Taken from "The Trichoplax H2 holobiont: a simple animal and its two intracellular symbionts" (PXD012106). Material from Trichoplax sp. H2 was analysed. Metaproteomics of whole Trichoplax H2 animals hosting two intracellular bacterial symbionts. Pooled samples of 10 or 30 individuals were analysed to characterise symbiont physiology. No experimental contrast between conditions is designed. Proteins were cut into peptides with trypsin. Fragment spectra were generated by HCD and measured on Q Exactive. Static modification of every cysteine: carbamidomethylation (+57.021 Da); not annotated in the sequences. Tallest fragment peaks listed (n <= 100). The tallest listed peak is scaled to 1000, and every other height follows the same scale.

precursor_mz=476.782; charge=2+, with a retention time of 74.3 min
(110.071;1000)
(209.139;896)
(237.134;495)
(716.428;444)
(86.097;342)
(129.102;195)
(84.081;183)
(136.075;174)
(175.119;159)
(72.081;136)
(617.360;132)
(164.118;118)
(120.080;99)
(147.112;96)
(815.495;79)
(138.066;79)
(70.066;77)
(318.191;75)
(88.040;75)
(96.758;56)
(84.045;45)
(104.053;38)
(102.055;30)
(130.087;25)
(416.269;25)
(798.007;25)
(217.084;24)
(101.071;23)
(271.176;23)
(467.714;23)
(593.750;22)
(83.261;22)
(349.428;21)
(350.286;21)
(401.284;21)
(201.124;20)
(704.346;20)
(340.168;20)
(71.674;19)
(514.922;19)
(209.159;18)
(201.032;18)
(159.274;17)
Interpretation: HVVSEIIR
Probability correct: 99%
Runners-up: none
Modifications: none
Elemental formula: C42H73N13O12
Calculated monoisotopic mass: 951.5502 Da
Cleavages seen: 5 of 7
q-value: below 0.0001
Precursor neutral mass: 951.549 Da
Residues whose order the peaks leave open: S4-E5
Peak assignments:
immonium V: 72.081
immonium E-H2O: 84.045
immonium L/I: 86.097
immonium E: 102.055
immonium H: 110.071
y1: 175.119
a2: 209.139
b2: 237.134
y2-NH3: 271.176
b3-H2O: 318.191
y3: 401.284
y5: 617.360
y6: 716.428
y7: 815.495